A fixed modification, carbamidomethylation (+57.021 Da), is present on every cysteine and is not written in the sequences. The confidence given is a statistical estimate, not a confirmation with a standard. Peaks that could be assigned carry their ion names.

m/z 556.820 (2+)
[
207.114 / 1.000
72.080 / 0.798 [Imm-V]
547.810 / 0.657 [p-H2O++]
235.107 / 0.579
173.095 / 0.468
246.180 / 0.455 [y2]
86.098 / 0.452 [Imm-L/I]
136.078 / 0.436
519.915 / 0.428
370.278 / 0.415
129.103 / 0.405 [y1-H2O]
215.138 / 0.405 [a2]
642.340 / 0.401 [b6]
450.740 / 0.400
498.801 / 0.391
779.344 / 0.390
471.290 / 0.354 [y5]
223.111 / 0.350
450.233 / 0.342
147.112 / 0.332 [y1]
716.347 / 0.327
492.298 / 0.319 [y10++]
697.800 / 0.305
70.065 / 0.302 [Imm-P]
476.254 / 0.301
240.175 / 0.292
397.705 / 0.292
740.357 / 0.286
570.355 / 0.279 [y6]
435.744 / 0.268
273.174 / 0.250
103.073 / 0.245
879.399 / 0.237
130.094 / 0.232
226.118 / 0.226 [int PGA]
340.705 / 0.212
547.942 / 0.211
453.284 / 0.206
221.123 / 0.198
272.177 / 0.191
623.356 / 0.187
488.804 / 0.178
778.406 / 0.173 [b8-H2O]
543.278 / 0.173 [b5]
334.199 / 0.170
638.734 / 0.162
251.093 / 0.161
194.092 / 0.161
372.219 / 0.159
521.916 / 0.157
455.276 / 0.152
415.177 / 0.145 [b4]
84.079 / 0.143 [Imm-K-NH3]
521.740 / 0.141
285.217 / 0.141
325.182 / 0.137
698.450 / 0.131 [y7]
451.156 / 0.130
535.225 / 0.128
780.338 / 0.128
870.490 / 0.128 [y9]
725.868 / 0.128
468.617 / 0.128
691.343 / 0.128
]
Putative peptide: ELGDKVPGAVK, probability 0.99
Mods: none
Theoretical neutral mass: 1111.6237 Da
Share of listed intensity explained: 34%
Measured neutral mass: 1111.625 Da
Stretches of unproven order: G3-D4, P7-A9

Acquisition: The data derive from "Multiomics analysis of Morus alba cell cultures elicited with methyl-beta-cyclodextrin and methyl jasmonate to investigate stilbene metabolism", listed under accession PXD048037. The sample is from Morus alba. Conditions of this sample: material: suspension culture cells; extract: total protein, phenol extraction, tryptic digest. The digesting enzyme was trypsin. Instrument: 6550 iFunnel Q-TOF LC/MS, CID.